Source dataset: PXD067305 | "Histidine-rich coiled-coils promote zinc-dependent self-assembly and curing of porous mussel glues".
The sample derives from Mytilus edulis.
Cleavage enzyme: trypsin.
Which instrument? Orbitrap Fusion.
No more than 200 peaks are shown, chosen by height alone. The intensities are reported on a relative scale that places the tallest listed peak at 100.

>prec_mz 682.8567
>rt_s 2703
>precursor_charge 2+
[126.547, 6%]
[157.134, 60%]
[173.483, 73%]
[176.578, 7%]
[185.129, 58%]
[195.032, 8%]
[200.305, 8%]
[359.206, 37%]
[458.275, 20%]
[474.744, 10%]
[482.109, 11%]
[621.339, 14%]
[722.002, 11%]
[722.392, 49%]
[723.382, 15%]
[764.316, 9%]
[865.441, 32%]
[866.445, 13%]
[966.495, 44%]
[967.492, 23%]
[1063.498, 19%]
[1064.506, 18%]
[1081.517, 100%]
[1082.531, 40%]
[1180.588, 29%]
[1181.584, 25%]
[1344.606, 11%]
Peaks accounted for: 359.206 [y3+ +SPR]; 458.275 [y4+ +V]; 621.339 [y5+ +Y]; 722.392 [y6+ +T]; 865.441 [y7+ +E[Methyl]]; 966.495 [y8+ +T]; 1081.517 [y9+ +D]; 1180.588 [y10+ +V]; 185.129 [b2+ +AL]; 474.744 [y8-H2O++]; 1063.498 [y9-H2O+]; 157.134 [a2+]; 866.445 [y7+ isotope]; 967.492 [y8+ isotope]; 1064.506 [y9-H2O+ isotope]; 1181.584 [y10+ isotope]
Candidates: {"ALVDTE[Methyl]TYVSPR": 0.90}
Chemical formula: C60H97N15O21
Calculated mass: 1363.6983 Da
Precursor mass error: +0.4 ppm
Intensity explained: 73%
Bond coverage: 8 of 11
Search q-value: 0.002
From protein: Uncharacterized protein (MEDL_26030, A0A8S3RU20)
Protein's organism: Mytilus edulis